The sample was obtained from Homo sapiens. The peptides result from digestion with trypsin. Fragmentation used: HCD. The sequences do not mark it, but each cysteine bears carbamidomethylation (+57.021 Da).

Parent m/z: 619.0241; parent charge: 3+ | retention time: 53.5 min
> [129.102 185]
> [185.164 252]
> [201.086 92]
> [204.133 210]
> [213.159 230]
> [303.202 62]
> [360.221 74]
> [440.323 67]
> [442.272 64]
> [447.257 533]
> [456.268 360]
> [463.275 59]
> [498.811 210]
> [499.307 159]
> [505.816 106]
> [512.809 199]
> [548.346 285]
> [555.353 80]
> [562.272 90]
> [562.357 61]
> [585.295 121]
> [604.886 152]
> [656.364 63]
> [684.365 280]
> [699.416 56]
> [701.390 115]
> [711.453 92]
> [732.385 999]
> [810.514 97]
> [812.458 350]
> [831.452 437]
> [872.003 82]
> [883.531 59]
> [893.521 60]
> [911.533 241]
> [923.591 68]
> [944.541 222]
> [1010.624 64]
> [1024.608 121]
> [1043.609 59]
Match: [+42.0106]-ASLDRVKVLVLGDSGVGK
ID confidence: high
Mass error: -3.8 ppm
Share of listed intensity explained: 73%
From protein: Rab-like protein 3 (RABL3, Q5HYI8)
Neutral mass: 1854.050 Da
Residues the ladder does not order: A1-S2, L3-R5, L11-D13, G17-K18
Peak identities:
> [129.102 185] y(1)-18
> [185.164 252] int. VL-28
> [201.086 92] b(2)
> [204.133 210] y(2)
> [213.159 230] int. VL
> [303.202 62] y(3)
> [360.221 74] y(4)
> [440.323 67] int. VKVL
> [442.272 64] unknown
> [447.257 533] y(5)
> [456.268 360] b(8)^2+
> [463.275 59] unknown
> [498.811 210] unknown
> [499.307 159] unknown
> [505.816 106] unknown
> [512.809 199] b(9)^2+
> [548.346 285] unknown
> [555.353 80] unknown
> [562.272 90] unknown
> [562.357 61] unknown
> [585.295 121] b(5)
> [604.886 152] unknown
> [656.364 63] unknown
> [684.365 280] b(6)
> [699.416 56] unknown
> [701.390 115] unknown
> [711.453 92] unknown
> [732.385 999] y(8)
> [810.514 97] unknown
> [812.458 350] b(7)
> [831.452 437] y(9)
> [872.003 82] unknown
> [883.531 59] a(8)
> [893.521 60] b(8)-18
> [911.533 241] b(8)
> [923.591 68] unknown
> [944.541 222] y(10)
> [1010.624 64] unknown
> [1024.608 121] b(9)
> [1043.609 59] y(11)